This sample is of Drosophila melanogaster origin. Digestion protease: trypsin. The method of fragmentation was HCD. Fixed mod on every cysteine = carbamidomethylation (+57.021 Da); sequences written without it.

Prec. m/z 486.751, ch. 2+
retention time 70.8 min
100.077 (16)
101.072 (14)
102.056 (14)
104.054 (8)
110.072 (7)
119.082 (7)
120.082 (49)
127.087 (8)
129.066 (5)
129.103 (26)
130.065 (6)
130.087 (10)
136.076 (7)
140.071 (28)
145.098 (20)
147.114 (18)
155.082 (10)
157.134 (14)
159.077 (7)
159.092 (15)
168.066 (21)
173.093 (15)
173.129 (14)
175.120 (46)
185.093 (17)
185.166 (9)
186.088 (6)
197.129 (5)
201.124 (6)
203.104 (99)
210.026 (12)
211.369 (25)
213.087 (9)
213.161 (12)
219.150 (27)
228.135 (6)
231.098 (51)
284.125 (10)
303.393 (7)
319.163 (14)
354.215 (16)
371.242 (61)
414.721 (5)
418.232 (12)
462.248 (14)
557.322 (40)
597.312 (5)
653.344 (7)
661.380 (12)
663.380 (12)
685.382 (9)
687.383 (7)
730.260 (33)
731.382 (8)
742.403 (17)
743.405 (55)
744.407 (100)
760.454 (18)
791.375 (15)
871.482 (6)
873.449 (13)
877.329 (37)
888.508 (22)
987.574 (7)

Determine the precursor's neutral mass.
A neutral mass of 971.487 Da follows from (m/z − 1.00728) × 2.

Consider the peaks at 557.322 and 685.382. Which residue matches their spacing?
The gap equals 128.060 and corresponds to glutamine (Q), which has a residue mass of 128.059.

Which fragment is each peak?
imm. Q 101.072; imm. E 102.056; imm. W 159.092; y(1) 175.120; a(2) 203.104; b(2)-H2O 213.087; b(2) 231.098; y(3)-NH3 354.215; y(3) 371.242; y(4) 557.322; y(5) 685.382; y(6) 742.403

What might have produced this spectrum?
TEGQWPVR
Confidence: firm, 99%